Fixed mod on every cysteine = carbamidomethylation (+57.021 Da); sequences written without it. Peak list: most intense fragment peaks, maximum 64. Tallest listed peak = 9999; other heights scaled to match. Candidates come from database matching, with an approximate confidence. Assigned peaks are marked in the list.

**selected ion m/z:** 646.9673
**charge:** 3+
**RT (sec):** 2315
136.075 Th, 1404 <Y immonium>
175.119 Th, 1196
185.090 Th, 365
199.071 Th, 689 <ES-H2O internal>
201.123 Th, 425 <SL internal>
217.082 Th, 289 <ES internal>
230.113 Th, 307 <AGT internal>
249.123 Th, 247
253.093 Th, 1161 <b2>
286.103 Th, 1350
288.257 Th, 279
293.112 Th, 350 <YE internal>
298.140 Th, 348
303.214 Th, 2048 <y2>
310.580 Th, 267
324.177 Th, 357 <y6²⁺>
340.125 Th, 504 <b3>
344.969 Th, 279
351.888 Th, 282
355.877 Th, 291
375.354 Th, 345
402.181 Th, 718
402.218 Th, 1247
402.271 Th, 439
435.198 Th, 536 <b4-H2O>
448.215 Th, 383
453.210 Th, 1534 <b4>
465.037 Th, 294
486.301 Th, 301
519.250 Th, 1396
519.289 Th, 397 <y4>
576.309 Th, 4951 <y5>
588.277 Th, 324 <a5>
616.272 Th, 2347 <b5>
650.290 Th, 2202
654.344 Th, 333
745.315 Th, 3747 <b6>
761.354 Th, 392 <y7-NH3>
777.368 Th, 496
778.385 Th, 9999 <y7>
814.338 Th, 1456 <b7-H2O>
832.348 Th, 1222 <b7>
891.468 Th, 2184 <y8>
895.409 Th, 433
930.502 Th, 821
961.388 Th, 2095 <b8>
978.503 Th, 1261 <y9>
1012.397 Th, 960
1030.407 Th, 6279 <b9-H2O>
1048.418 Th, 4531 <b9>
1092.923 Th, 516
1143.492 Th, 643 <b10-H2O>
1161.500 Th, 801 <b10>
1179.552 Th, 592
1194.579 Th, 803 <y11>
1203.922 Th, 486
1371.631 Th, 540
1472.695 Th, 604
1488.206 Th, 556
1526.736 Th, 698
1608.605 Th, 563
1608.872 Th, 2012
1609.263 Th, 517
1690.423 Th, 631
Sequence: HDSLYESESIMAGTDRK [99%]
Elemental formula: C80H127N23O31S
Theoretical neutral mass: 1937.8789 Da
Error: +0.6 ppm
Explained intensity: 70%
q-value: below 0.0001
Residues whose order the peaks leave open: H1-D2, T14-D15, R16-K17

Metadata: The material is from Schistosoma mansoni. Proteins were cut into peptides with trypsin. The data come from Q Exactive HF.